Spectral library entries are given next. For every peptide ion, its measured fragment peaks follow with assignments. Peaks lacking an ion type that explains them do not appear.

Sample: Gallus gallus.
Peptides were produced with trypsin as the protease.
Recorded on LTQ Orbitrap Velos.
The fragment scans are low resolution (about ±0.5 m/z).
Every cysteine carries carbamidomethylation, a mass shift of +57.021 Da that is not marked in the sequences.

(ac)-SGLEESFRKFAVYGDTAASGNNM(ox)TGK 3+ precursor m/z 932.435
865.1 : 100% b15++, 895.4 : 58% y9, 1067.5 : 56% y11, 1239.4 : 48% y13, 824.5 : 46% y8, 966.5 : 43% y10, 889.7 : 36% y25+++, 948.5 : 31% b8
737.4 : 30% y7, 1402.6 : 29% y14, 877.4 : 25% y9-H2O, 1240.5 : 24% y13 isotope, 1076.5 : 23% b9 or y20++, 949.5 : 21% b8 isotope, 1058.6 : 20% b9-H2O or b20++, 1119.9 : 19% y21++
1393.7 : 19% b12, 825.4 : 18% y8 isotope, 967.5 : 17% y10 isotope, 1403.5 : 16% y14 isotope
Confidence in the match: near certain

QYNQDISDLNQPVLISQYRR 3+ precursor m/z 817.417
845.1 : 100% y14++, 901.7 : 82% y15++, 744.2 : 63% y12++, 1080.4 : 42% y18++, 959.4 : 38% y16++, 687.5 : 20% y11++, 1023.0 : 20% y17++, 566.6 : 10% y9++
632.2 : 9% b5-NH3, 631.3 : 9% b5-H2O, 633.3 : 4% b5-NH3 isotope, 709.5 : 4% y5
Confidence in the match: near certain